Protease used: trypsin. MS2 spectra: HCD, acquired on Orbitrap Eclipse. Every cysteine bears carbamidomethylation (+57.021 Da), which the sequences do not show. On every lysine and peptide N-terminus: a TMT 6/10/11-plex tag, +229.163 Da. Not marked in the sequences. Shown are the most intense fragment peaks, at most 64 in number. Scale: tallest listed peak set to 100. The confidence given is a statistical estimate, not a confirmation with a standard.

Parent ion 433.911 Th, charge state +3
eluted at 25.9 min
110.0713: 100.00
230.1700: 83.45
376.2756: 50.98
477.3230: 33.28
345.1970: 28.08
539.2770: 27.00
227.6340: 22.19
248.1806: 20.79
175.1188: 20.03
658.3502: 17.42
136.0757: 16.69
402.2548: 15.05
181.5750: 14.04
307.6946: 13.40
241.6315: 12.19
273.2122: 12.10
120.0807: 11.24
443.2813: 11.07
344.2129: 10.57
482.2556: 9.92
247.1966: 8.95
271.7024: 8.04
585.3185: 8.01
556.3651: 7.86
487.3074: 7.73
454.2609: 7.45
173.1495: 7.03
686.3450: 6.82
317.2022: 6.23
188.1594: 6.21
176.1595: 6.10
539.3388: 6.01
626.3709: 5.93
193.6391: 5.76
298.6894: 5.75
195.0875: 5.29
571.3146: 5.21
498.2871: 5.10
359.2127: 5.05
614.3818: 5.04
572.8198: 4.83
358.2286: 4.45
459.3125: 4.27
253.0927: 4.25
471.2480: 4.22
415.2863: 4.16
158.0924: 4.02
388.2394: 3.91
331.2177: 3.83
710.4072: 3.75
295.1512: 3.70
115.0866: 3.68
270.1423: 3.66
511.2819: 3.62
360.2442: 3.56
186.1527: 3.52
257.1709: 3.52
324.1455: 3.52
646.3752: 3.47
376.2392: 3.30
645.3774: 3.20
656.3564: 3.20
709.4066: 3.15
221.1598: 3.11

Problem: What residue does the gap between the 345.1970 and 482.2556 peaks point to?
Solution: Peak-to-peak difference 137.0586; matches histidine (H), residue mass 137.0589.

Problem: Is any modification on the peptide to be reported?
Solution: Negative.

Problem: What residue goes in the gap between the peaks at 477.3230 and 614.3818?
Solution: Observed difference: 137.0588. Matching residue: histidine (H). Residue mass: 137.0589.

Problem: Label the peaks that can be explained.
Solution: {"376.2756": "y1 +K", "477.3230": "y2 +T", "614.3818": "y3 +H", "307.6946": "y3++", "345.1970": "b1 +D", "482.2556": "b2 +H", "241.6315": "b2++", "539.2770": "b3 +G", "270.1423": "b3++", "686.3450": "b4 +F", "459.3125": "y2-H2O", "298.6894": "y3-H2O++", "317.2022": "a1", "454.2609": "a2", "511.2819": "a3", "658.3502": "a4", "195.0875": "HG internal", "110.0713": "immonium H", "120.0807": "immonium F", "230.1700": "cleaved tag"}

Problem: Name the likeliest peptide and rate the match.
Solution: DHGFHTK
Certainty: very high

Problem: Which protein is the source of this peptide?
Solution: Sacsin (Sacs, Q9JLC8), residues 3956 to 3962.

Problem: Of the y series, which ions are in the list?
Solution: y1, y2 and y3.

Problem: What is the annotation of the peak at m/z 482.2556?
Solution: The peak at m/z 482.2556 comes from b2, that is, the first 2 residues (DH), charge 1+.